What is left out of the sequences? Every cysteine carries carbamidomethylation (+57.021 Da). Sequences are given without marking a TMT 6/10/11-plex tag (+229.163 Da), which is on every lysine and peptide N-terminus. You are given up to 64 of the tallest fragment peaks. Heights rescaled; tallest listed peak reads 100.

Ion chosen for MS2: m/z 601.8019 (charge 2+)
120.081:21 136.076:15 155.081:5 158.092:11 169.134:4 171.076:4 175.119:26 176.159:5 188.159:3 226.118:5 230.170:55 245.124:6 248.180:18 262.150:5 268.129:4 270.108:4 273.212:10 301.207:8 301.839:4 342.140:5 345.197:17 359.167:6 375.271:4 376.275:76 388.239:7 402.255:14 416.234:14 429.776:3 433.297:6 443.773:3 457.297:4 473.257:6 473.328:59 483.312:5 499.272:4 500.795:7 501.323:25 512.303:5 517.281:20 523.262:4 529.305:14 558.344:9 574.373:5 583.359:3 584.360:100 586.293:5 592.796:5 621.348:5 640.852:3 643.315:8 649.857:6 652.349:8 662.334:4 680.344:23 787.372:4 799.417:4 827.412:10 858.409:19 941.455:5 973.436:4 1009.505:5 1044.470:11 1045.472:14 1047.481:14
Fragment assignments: 175.119 y1+ +R; 262.150 y2+ +S; 523.262 y4+ +FN; 787.372 y6+ +TY; 858.409 y7+ +A; 345.197 b1+ +D; 416.234 b2+ +A; 517.281 b3+ +T; 680.344 b4+ +Y; 827.412 b5+ +F; 941.455 b6+ +N; 158.092 y1-NH3+; 245.124 y2-NH3+; 359.167 y3-NH3+; 499.272 b3-H2O+; 662.334 b4-H2O+; 388.239 a2+; 652.349 a4+; 799.417 a5+; 592.796 p-H2O++; 120.081 Imm-F; 136.076 Imm-Y; 230.170 whole tag
Best match: DATYFNSR - near certain, 99%
Calculated monoisotopic mass: 1201.5930 Da | Precursor error: -3.2 ppm | Matched intensity: 37% | Bond coverage: 7 of 7 | Observed mass: 1201.589 Da | Order not fixed by the main ion series: none

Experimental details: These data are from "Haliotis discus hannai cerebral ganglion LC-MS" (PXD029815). The sample is from Haliotis discus hannai. Experimental condition: run type: fraction series; material: cerebral ganglion; time of day: 00:00 (group D) and 12:00 (group L) mixed in TMT set. The proteins were cleaved with trypsin. Tandem mass spectra were obtained on LTQ FT by means of HCD fragmentation.